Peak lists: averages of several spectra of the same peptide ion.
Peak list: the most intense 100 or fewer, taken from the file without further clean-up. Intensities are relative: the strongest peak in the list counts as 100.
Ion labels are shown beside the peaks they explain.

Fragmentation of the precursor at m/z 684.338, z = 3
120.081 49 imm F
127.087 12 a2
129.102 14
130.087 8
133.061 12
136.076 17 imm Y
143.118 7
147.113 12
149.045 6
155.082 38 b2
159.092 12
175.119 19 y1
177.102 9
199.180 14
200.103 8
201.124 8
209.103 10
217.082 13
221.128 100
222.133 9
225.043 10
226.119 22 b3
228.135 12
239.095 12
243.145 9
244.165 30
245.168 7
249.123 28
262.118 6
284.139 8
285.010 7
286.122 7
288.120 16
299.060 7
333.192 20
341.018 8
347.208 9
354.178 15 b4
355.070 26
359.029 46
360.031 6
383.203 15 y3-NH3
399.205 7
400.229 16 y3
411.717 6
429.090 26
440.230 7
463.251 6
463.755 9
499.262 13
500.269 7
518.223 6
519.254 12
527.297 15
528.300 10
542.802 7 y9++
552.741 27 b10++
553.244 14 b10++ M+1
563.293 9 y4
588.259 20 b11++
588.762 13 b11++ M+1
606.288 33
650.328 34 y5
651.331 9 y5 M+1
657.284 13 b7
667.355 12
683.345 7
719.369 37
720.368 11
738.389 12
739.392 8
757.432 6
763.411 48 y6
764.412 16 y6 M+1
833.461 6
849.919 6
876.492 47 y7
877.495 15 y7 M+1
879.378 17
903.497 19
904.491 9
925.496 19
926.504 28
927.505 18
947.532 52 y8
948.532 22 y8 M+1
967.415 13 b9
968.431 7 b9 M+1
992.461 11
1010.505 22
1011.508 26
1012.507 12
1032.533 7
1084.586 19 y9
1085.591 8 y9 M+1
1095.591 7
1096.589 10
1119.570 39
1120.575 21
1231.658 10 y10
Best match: PGAQSTDYFHAILSYPQR (confidence 0.99)
Monoisotopic mass: 2049.9908 Da | Intensity explained: 37% | Source protein: Uncharacterized oxidoreductase YdgJ (ydgJ, P77376) | Protein positions: 204-221

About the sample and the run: Organism of origin: Escherichia coli. Frag. method: HCD.